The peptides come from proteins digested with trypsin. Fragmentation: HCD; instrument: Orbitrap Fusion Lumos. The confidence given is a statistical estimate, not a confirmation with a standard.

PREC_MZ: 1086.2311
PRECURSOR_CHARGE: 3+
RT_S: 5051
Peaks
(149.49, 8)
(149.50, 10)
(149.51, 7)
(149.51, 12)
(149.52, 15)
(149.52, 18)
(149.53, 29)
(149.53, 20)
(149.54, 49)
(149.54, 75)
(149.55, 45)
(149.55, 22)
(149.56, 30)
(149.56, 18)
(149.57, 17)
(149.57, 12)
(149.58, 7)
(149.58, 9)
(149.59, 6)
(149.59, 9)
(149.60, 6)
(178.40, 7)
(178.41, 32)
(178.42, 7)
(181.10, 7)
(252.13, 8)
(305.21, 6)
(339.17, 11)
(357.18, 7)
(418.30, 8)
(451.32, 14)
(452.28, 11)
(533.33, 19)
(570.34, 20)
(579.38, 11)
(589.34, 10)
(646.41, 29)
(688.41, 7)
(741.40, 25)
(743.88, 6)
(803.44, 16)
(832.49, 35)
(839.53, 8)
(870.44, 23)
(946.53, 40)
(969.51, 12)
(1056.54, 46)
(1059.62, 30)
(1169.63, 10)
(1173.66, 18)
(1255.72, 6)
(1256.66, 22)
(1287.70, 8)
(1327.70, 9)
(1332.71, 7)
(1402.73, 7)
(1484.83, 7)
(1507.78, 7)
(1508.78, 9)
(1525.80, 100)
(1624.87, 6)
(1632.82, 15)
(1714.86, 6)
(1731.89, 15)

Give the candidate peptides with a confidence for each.
[TMTpro]-LDLWNLNNDTEVPTASISVEGNPALNR 99%

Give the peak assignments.
1525.80 → y15+
1056.54 → y10+
946.53 → b5+
832.49 → b4+
1059.62 → b6+
646.41 → b3+
741.40 → y7+
870.44 → y8+
1256.66 → y12+
570.34 → y5+
533.33 → b2+
1173.66 → b7+
1632.82 → b11+
1731.89 → b12+
969.51 → y9+
1169.63 → y11+
1508.78 → y15-H2O+ 13C
1327.70 → y13+
1287.70 → b8+
418.30 → b1+
1507.78 → y15-H2O+
1402.73 → b9+
357.18 → internal-PTAS
1624.87 → y16+
305.21 → whole tag
1714.86 → b12-NH3+

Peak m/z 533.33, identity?
m/z 533.33 represents b2+, namely the first 2 residues (LD), charge 1+.

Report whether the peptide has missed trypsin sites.
Zero.